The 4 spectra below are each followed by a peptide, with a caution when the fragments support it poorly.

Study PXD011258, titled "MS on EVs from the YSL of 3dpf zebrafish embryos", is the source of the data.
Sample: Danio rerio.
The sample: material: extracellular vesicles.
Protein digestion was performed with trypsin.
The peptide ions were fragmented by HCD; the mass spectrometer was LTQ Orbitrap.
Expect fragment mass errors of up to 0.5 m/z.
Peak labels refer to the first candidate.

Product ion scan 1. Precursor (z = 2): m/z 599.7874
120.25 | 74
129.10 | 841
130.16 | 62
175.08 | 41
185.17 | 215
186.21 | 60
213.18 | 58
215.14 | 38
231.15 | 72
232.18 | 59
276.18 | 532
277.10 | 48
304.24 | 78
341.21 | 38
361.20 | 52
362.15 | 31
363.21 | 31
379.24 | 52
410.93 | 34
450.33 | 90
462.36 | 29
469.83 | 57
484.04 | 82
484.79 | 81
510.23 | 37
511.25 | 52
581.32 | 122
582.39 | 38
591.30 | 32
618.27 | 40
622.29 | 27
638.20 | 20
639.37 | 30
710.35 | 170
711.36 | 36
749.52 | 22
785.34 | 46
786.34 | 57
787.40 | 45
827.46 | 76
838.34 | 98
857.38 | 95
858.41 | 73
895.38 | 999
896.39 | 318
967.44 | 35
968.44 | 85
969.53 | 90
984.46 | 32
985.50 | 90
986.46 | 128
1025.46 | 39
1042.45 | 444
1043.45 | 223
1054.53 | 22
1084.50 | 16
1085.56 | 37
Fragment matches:
895.38	y8
129.10	a1
276.18	a2
1042.45	y9
896.39	y8 isotope
1043.45	y9 isotope
710.35	y6
581.32	y5
838.34	y7
450.33	y4
304.24	b2
232.18	y2
379.24	y3
175.08	y1
618.27	b5
1025.46	y9-17
582.39	y5 isotope
215.14	y2-17
711.36	y6 isotope
967.44	b8
Peptide matches:
* [Carbamidomethyl]-VFGQEMAFGR (85%)

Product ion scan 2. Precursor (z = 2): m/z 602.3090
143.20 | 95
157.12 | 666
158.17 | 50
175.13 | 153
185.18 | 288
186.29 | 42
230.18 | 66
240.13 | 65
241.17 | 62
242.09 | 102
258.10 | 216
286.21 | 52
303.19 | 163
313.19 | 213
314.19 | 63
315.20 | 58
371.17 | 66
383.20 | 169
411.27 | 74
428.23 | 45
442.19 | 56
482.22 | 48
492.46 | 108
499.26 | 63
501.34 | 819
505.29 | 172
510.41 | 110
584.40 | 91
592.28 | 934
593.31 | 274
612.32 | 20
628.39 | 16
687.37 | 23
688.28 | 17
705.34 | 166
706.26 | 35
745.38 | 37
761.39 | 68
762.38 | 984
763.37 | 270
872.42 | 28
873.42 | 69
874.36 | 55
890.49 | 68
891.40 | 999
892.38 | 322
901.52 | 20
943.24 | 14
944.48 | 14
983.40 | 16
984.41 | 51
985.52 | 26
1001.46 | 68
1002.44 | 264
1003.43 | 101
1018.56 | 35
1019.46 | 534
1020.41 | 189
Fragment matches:
891.40	y7
762.38	y6
592.28	y4
501.34	y8-18(2+)
157.12	a2 or y1-18
1019.46	y8
892.38	y7 isotope
185.18	b2
763.37	y6 isotope
1002.44	y8-17
313.19	b3
1020.41	y8 isotope
505.29	y3
705.34	y5
303.19	y2
175.13	y1
510.41	y8(2+)
1003.43	y8-17 isotope
499.26	b5
442.19	b4
286.21	y2-17
482.22	b5-17
745.38	y6-17
706.26	y5 isotope
687.37	y5-18
612.32	b6
901.52	b8
Peptide matches:
* ALQEGISW[Oxidation]QR (90%)

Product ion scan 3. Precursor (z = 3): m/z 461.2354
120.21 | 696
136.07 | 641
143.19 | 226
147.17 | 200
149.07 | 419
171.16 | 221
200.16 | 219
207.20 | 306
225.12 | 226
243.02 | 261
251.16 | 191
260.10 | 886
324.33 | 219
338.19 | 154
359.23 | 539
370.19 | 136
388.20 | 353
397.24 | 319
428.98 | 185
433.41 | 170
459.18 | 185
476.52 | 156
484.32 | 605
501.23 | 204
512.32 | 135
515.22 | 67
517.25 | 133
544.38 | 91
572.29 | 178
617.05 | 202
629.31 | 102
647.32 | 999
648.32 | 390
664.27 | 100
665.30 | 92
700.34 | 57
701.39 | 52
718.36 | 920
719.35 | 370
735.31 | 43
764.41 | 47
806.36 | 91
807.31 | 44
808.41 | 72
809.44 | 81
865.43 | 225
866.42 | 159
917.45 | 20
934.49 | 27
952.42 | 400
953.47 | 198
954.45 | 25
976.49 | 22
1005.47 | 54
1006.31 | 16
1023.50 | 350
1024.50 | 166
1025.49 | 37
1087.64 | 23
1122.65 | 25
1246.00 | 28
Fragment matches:
647.32	y5
718.36	y6
260.10	b2 or y2
120.21	F immonium
136.07	Y immonium
484.32	y4
359.23	b3 or b7-18(2+)
952.42	y8
648.32	y5 isotope
719.35	y6 isotope
1023.50	y9
397.24	y3
243.02	b2-17
865.43	y7
617.05	y11-18(2+)
147.17	y1
953.47	y8 isotope
433.41	y7(2+)
1024.50	y9 isotope
866.42	y7 isotope
512.32	y9(2+)
517.25	b5
629.31	y5-18
664.27	b6
700.34	y6-18
1005.47	y9-18
735.31	b7
934.49	y8-18
1122.65	y10
1006.31	y9-18 isotope
Peptide matches:
* MQVASFAYSHIK (99%)

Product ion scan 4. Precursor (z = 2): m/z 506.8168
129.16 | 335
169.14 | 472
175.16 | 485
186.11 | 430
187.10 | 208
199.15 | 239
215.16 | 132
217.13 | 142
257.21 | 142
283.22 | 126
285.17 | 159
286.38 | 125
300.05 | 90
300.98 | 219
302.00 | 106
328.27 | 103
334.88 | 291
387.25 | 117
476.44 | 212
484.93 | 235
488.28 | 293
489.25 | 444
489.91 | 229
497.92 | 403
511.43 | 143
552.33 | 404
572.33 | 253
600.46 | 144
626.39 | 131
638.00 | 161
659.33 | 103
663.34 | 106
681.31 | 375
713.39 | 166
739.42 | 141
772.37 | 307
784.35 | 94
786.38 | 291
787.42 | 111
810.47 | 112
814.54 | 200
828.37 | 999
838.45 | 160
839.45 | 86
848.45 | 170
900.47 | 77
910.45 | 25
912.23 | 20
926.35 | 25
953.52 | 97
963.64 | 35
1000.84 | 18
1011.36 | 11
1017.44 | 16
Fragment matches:
175.16	y1
497.92	precursor-18(2+)
199.15	b1
300.98	y5(2+)
814.54	y7
713.39	y6
838.45	b7
600.46	y5
257.21	y2-17
739.42	b6
626.39	b5
283.22	b2-17
387.25	y3
300.05	b2
839.45	b7 isotope
Peptide matches:
* [Acetyl]-RTLNVIVR (65%)